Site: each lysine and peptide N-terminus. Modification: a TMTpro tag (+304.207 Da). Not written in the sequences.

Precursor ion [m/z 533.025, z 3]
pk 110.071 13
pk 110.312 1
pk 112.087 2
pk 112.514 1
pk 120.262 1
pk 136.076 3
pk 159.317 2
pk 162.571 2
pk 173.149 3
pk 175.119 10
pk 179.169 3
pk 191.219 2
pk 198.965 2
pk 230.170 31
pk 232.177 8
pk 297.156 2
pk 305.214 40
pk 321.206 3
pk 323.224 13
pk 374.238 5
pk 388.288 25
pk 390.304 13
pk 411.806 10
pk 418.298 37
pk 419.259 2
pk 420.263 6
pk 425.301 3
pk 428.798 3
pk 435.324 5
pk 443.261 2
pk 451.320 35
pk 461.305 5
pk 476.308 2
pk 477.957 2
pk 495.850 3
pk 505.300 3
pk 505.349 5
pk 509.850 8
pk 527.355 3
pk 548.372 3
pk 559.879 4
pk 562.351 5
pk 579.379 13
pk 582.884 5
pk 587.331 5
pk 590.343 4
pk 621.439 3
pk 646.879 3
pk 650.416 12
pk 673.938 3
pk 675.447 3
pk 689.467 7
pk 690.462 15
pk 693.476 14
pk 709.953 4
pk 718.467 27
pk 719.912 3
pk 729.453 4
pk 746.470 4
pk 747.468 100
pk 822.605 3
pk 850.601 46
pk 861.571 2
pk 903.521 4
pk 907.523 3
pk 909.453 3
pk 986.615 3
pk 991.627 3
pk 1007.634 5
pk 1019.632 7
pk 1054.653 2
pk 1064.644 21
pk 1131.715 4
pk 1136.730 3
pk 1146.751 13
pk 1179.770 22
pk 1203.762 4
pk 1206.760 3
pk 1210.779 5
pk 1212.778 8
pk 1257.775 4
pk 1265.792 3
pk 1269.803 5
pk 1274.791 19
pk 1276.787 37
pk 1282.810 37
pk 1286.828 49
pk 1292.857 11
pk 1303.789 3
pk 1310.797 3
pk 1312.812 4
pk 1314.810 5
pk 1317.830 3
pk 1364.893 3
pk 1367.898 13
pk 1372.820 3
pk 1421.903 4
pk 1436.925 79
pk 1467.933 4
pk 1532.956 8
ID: LKPAAGK
Est. probability: 50%
Next best: LKAPAGK 20%; another sequence or form 30%
Measured neutral mass: 1596.053 Da
Peak identities (best match): 297.156 = internal-PAAG | 305.214 = intact tag | 374.238 = y5^2 | 390.304 = a1 | 418.298 = b1 | 451.320 = y1 | 509.850 = b4^2 | 527.355 = prec-NH3^3 | 562.351 = y3-NH3 | 579.379 = y3 | 650.416 = y4 | 747.468 = y5 | 822.605 = a2 | 850.601 = b2 | 1146.751 = b6 | 1179.770 = y6

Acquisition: The biological source of the sample is Mus musculus. Sample conditions: strain: C57BL/6J; genotype: wild type; mixed in run: ages 6, 15, 24 and 30 months. Digest: trypsin. Instrument of acquisition: Orbitrap Fusion Lumos.